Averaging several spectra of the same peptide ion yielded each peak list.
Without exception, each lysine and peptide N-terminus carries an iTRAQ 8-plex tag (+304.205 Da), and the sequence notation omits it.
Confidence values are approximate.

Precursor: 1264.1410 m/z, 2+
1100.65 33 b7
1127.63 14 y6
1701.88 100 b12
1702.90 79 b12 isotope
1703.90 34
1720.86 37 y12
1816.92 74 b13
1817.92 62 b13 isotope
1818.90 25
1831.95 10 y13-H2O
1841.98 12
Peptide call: YPIEHGVVSNWDDMEK (90%)
Chemical formula: C99[13C]14H171N27[15N]2O34S
Calculated mass: 2526.2674 Da
Bonds covered: 5 of 15
Order not fixed by the main ion series: Y1-E4, H5-V7, V8-N10, W11-D12, M14-K16

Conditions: The biological material was derived from Arabidopsis thaliana. Fragmentation method: CID. Fragments were measured at unit resolution, so match them within 0.5 m/z.